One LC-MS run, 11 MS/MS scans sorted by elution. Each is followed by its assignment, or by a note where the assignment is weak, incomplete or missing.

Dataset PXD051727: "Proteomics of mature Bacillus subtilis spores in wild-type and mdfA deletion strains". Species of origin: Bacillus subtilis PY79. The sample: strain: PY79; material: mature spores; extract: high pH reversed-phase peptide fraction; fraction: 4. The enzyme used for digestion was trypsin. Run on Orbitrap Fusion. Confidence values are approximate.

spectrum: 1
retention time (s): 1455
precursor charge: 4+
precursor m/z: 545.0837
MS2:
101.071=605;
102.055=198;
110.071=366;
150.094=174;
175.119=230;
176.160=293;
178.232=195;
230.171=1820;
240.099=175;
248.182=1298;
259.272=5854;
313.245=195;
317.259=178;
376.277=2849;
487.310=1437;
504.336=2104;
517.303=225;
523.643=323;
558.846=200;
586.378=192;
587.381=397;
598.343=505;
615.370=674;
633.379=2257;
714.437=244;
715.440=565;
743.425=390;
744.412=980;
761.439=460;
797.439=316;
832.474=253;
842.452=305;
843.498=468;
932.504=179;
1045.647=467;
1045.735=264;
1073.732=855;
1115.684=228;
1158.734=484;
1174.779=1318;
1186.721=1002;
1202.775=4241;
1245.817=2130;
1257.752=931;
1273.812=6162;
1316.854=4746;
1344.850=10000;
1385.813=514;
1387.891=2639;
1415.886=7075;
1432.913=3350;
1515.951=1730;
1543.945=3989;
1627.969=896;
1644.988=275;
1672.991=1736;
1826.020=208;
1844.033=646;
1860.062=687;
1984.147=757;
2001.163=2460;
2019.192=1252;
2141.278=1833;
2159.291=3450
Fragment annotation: immonium Q 101.07; immonium E 102.06; whole tag 230.17; y1 376.28; y2-NH3 487.31; y2 504.34; y3-H2O 615.37; y3 633.38; y4-H2O 743.43; y4-NH3 744.41; y4 761.44; y5 832.47; a3 1045.74; b3 1073.73; a4 1174.78; b4 1202.78; a5 1245.82; b5 1273.81; a6 1316.85; b6 1344.85; a7 1387.89; b7 1415.89; a8 1515.95; b8 1543.95; a9 1644.99; b9 1672.99
Peptide candidates:
1) (+229.16)-K(+229.16)K(+229.16)EEAAAQEQK(+229.16) isolated at M+1, 0.99
Molecular formula: C84[13C]16H170N20[15N]4O28 | Intensity explained: 66% | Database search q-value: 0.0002 | From protein: Spore coat protein W (cotW, Q08310)

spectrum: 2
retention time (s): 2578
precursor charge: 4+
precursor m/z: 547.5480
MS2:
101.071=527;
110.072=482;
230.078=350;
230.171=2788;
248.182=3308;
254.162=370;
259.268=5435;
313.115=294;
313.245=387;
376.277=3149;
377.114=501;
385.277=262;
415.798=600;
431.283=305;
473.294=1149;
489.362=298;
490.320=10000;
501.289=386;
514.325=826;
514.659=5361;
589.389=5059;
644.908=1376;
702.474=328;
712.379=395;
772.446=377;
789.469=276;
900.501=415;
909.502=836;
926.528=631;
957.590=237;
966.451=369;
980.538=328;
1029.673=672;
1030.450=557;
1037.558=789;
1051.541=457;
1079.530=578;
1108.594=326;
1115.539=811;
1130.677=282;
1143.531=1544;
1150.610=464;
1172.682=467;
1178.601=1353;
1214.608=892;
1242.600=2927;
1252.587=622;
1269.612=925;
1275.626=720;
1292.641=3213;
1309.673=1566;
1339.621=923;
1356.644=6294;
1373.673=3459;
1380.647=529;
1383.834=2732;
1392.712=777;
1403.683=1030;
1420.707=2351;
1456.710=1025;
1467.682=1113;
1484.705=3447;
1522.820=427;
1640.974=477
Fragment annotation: immonium Q 101.07; immonium H 110.07; whole tag 230.17; y1 376.28; y2-NH3 473.29; y2 490.32; y3 589.39; y4 702.47; b7-CH4SO 966.45; b7 1030.45; b8-CH4SO 1079.53; a8 1115.54; b8 1143.53; b9-CH4SO 1178.60; a9 1214.61; b9 1242.60; b10-CH4SO 1292.64; b10-NH3 1339.62; b10 1356.64; b11-CH4SO 1420.71; a11 1456.71; b11-NH3 1467.68; b11 1484.71
Peptide candidates:
1) (+229.16)-NDM(+15.99)AHESLVNQLVNK(+229.16) isolated at M+1, 0.99
Molecular formula: C87[13C]8H158N24[15N]2O30S | Intensity explained: 56% | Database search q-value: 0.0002 | From protein: Uncharacterized RNA pseudouridine synthase YlyB (ylyB, Q45480)

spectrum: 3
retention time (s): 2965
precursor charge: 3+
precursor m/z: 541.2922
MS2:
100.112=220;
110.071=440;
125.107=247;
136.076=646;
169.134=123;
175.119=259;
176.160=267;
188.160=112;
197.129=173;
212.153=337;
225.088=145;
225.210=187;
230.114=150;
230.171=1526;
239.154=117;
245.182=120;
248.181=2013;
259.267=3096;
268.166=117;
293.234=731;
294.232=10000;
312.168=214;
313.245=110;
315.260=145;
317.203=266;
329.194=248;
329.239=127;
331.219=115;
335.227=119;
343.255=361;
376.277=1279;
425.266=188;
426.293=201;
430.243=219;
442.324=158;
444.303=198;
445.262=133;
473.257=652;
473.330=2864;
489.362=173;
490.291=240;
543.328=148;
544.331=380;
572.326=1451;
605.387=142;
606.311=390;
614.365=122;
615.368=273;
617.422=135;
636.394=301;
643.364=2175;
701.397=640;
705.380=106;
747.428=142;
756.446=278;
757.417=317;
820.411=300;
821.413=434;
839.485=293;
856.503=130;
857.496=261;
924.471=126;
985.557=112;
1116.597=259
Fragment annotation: y1 175.12; whole tag 230.17; y3-NH3 312.17; a1 315.26; y3 329.19; b1 343.26; b2-CH4SO 426.29; y4 430.24; b2 490.29; y5 543.33; y5 isotope 544.33; y6 614.37; y6 isotope 615.37; y7 701.40; b4 705.38; b5 820.41; b5 isotope 821.41
Peptide candidates:
1) (+229.16)-LM(+15.99)TNDVSALTPGR isolated at M+2, 0.90
Molecular formula: C65[13C]4H119N18[15N]O23S | Intensity explained: 15% | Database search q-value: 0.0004 | From protein: Aminomethyltransferase (gcvT, P54378)

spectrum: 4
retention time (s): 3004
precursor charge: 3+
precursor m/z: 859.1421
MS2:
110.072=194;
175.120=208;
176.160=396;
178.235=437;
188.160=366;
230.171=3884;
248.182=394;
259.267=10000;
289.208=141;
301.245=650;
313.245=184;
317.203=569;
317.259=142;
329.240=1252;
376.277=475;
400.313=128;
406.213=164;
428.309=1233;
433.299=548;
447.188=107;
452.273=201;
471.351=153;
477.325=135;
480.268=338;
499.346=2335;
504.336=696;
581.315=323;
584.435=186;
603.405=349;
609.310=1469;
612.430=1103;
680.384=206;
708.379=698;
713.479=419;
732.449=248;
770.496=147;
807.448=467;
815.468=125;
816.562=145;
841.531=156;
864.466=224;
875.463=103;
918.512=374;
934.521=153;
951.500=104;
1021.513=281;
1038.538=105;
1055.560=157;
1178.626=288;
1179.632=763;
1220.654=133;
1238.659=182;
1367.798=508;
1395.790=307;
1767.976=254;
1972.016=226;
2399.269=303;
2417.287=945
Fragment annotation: whole tag 230.17; a1 289.21; b1 317.20; y1 376.28; y2 433.30; int. PYGE 447.19; a2 452.27; b2 480.27; y3 504.34; a3 581.32; y4 603.41; b3 609.31; a4 680.38; b4 708.38; y5 732.45; b5 807.45; b6 864.47; y7 918.51; b7 951.50; b8 1038.54; y9 1178.63; y9 isotope 1179.63; a9 1367.80; b9 1395.79
Peptide candidates:
1) (+229.16)-SYEVVGSSK(+229.16)PYGEEVAGK(+229.16) isolated at M+2, 0.99
Molecular formula: C107[13C]12H188N23[15N]3O36 | Intensity explained: 36% | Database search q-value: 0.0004 | From protein: Sensor histidine kinase WalK (walK, Q45614)

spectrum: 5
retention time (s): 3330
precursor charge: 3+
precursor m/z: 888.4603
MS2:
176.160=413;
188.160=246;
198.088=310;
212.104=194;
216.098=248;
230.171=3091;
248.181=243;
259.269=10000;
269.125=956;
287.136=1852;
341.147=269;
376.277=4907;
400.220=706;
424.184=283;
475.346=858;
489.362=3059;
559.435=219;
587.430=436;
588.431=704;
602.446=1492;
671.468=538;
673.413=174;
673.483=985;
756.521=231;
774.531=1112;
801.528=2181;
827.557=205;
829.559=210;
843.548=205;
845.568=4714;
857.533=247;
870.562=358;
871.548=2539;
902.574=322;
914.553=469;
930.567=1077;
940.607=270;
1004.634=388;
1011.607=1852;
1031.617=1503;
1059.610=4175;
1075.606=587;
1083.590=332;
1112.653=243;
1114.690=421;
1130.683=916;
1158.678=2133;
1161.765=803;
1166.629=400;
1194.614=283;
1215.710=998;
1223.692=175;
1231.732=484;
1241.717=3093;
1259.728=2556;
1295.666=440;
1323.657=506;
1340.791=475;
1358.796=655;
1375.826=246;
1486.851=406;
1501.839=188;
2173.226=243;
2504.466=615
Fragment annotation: whole tag 230.17; y1 376.28; y2 475.35; y3 588.43; y6 801.53; y7 902.57; y8 1031.62
Peptide candidates:
1) (+229.16)-DM(+15.99)YVLGIETSC(+57.02)DETAAAIVK(+229.16) isolated at M+3, 0.50

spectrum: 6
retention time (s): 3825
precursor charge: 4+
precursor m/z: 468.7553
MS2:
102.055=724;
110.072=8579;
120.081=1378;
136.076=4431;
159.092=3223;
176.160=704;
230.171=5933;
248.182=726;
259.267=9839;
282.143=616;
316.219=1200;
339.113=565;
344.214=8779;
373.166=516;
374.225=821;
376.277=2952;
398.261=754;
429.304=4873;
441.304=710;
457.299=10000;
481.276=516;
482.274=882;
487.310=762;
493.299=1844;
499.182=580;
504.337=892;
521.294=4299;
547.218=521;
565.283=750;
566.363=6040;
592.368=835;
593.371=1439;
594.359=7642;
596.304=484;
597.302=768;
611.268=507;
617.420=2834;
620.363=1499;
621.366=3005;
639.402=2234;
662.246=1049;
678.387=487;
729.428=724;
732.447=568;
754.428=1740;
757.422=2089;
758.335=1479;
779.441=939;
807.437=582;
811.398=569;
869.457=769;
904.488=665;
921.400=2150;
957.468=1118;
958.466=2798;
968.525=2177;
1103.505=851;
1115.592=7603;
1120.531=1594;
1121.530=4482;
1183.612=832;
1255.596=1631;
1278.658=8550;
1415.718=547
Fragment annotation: immonium H 110.07; immonium F 120.08; immonium Y 136.08; whole tag 230.17; a1 316.22; b1 344.21; y1 376.28; a2 429.30; b2 457.30; y2-NH3 487.31; int. FVD(+21.98)D 499.18; y2 504.34; int. YFVD(+21.98) 547.22; a3 566.36; b3 594.36; y3 617.42; a4 729.43; y4 732.45; b4 757.42; y5 869.46; b5 904.49; y6 968.53; y7 1115.59; b8 1255.60; y8 1278.66; y9 1415.72
Peptide candidates:
1) (+229.16)-NLHYFVDDLQK(+229.16) and a sodium ion in place of a proton (+21.982 Da), position not fixed by the fragments, 0.90
From protein: Ferredoxin--NADP reductase 2 (yumC, O05268)

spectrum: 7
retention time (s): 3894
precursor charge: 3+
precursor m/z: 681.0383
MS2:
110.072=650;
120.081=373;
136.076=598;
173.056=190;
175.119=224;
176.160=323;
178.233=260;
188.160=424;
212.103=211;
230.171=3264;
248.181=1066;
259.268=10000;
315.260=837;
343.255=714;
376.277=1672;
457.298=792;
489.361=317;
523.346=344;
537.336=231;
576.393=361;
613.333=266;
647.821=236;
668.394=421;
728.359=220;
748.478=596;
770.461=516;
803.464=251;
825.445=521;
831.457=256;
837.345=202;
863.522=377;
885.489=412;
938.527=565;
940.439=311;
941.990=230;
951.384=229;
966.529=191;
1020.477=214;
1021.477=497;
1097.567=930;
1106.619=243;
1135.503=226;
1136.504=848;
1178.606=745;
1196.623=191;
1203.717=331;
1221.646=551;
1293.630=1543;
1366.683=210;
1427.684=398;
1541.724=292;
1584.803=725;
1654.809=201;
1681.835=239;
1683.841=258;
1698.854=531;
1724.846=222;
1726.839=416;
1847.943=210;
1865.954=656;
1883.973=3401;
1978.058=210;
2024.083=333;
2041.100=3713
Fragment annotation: immonium Y 136.08; whole tag 230.17; a1 315.26; b1 343.26; y1 376.28; b2 457.30; y2 489.36; y3 576.39; b4 668.39; y5 748.48; a5 803.46; b5 831.46; y6 885.49; y8 1097.57; b9 1293.63; y12 1584.80; y13-NH3 1681.84; y13 1698.85; p 2041.10
Peptide candidates:
1) (+229.16)-INPNYLPDDTASIK(+229.16) with a sodium ion in place of a proton (+21.982 Da); the site is not settled, 0.90
From protein: Probable hydrolase YhcX (yhcX, P54608)

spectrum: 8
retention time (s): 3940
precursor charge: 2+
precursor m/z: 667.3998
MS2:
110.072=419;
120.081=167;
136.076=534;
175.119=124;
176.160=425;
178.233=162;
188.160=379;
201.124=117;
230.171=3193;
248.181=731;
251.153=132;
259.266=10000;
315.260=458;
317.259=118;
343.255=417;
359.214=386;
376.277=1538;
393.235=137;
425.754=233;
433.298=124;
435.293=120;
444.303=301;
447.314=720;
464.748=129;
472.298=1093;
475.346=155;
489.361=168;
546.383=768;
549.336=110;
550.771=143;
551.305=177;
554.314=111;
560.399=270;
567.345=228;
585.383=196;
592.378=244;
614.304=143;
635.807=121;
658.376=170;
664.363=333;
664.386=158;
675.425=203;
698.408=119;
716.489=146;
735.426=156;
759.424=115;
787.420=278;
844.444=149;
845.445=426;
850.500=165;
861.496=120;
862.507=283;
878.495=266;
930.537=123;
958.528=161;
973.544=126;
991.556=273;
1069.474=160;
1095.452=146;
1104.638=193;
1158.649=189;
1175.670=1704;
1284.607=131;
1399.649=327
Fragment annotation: whole tag 230.17; a1 315.26; b1 343.26; y1 376.28; a2 444.30; b2 472.30; y2 489.36; y3 546.38; b3 658.38; y4 675.43; a4 759.42; b4 787.42; b5 844.44; b5 isotope 845.45
Peptide candidates:
1) (+229.16)-LEWEGIK(+229.16) isolated at M+1, 0.99
Molecular formula: C57[13C]8H103N11[15N]2O16 | Intensity explained: 29% | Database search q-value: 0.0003 | From protein: Orotidine 5'-phosphate decarboxylase (pyrF, P25971)

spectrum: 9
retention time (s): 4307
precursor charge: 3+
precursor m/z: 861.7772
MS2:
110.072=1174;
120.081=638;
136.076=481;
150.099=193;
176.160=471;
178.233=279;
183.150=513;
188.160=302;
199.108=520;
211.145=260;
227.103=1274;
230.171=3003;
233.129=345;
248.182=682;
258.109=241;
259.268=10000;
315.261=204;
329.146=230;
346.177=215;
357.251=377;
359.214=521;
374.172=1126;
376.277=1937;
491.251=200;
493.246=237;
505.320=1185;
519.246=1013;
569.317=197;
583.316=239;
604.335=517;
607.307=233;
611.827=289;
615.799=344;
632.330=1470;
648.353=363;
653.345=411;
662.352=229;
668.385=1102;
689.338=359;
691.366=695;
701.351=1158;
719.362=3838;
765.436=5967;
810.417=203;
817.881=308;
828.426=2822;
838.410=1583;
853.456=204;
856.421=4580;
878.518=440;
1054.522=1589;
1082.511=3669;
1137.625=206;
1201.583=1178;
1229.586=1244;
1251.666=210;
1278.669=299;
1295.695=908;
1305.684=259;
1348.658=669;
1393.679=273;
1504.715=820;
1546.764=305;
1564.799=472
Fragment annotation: immonium H 110.07; immonium F 120.08; immonium Y 136.08; int. IP-CO 183.15; int. PE-CO 199.11; int. IP 211.15; int. PE 227.10; whole tag 230.17; int. QE 258.11; int. QEA 329.15; b1 359.21; int. PEF 374.17; y1 376.28; a2 491.25; y2 505.32; b2 519.25; a3 604.34; b3 632.33; y3 668.39; a4 691.37; b4-H2O 701.35; b4 719.36; y4 765.44; a5 828.43; b5-H2O 838.41; b5 856.42; y5 878.52; a7 1054.52; b7 1082.51; b8 1229.59; b10 1504.72
Peptide candidates:
1) (+229.16)-EC(+57.02)LSHPEFFQEAIPYEK(+229.16) isolated at M+1, 0.99
Molecular formula: C113[13C]8H178N24[15N]2O34S | Intensity explained: 68% | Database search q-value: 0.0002

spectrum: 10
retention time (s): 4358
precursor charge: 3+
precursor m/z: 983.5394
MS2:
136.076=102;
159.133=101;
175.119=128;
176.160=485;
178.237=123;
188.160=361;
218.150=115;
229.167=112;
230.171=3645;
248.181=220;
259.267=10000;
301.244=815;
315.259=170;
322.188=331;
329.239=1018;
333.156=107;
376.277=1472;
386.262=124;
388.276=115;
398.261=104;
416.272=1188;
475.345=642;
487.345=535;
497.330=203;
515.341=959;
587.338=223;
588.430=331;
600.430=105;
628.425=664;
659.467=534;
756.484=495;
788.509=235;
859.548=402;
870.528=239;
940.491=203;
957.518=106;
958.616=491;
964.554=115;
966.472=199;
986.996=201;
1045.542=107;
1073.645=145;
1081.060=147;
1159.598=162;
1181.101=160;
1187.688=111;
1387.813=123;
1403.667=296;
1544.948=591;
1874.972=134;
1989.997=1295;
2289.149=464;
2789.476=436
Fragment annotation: whole tag 230.17; a1 301.24; b1 329.24; y1 376.28; a2 388.28; b2-H2O 398.26; b2 416.27; y2 475.35; a3 487.35; b3-H2O 497.33; b3 515.34; int. DK(+229.16)N 587.34; y3 588.43; a4 600.43; b4 628.43; y4 659.47; b5 756.48; y5 788.51; y6 859.55; b6 870.53; y7 958.62; b13-NH3++ 987.00; y8 1073.65; b8 1159.60; y9 1187.69; b10 1403.67; y10 1544.95; b12 1874.97; b13 1990.00; b16 2289.15
Peptide candidates:
1) (+229.16)-VSVLQNC(+57.02)EEDK(+229.16)NDVAEALVK(+229.16) isolated at M+1, 0.90
Molecular formula: C118[13C]12H218N29[15N]3O42S | Intensity explained: 56% | From protein: Probable RNA-binding protein YqeI (yqeI, P54454)

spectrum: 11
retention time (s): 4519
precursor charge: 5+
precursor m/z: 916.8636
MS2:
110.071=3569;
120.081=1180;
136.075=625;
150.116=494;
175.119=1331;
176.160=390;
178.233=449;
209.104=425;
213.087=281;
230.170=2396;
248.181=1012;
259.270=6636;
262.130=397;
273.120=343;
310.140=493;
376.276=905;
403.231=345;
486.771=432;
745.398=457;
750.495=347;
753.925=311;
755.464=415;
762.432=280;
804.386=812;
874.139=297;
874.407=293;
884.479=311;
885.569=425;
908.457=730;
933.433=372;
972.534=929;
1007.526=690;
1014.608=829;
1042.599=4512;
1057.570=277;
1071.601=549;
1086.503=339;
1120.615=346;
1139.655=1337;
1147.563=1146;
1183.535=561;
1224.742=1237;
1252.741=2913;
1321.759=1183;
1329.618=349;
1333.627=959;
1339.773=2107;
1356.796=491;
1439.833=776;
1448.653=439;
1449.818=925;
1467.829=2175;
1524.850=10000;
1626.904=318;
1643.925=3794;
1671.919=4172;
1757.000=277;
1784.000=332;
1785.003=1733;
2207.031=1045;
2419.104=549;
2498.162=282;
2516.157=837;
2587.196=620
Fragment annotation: immonium H 110.07; immonium F 120.08; immonium Y 136.08; y1 175.12; int. HA 209.10; int. PD 213.09; whole tag 230.17; y2-NH3 273.12; int. PPD 310.14; y3 403.23; b2 750.50; b9-H2O++ 753.93; y7 804.39; a3 885.57; y8 933.43; a4 1014.61; b4 1042.60; b16-H2O++ 1120.62; b5 1139.66; y10 1147.56; a6 1224.74; b6 1252.74; b7-H2O 1321.76; y24++ 1329.62; y12 1333.63; b7 1339.77; a8 1439.83; y13 1448.65; b8-H2O 1449.82; b8 1467.83; b9 1524.85; a10 1643.93; b10 1671.92; a11 1757.00; b11 1785.00; y19 2207.03; y21 2419.10; y22-H2O 2498.16; y22 2516.16; y23 2587.20
Peptide candidates:
1) (+229.16)-YK(+229.16)YEPLSQGFLHAAPPDIYRNPDDADTLESANEIDR isolated at M+1, 0.99
Molecular formula: C198[13C]8H310N50[15N]2O66 | Intensity explained: 76% | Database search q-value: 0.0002 | From protein: Uncharacterized aminotransferase YhxA (yhxA, P33189)